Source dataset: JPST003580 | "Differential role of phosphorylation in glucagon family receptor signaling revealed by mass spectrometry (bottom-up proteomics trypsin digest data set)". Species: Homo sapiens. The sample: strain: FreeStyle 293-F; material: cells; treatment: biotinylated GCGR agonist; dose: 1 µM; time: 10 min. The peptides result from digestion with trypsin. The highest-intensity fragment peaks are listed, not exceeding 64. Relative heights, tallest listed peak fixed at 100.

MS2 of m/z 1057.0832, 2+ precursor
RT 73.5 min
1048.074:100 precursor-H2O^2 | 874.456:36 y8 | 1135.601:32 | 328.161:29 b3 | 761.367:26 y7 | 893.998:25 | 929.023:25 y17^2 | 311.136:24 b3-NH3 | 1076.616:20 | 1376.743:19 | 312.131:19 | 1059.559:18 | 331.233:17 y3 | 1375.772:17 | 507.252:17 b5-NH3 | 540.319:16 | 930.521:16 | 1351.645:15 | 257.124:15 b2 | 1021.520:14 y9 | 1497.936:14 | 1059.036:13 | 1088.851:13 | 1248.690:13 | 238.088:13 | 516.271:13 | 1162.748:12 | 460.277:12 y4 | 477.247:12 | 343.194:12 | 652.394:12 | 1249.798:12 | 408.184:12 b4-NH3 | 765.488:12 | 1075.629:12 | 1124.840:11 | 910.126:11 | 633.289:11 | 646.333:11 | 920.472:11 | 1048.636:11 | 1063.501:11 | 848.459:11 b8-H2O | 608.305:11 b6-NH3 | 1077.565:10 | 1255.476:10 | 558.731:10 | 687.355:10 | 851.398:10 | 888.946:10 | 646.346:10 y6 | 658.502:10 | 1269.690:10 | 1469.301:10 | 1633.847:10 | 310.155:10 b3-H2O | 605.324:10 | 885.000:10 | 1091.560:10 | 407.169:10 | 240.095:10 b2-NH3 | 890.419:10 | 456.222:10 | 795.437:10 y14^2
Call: [+57.0215]-QAAPVTLQLLFLDGEEALK (50%)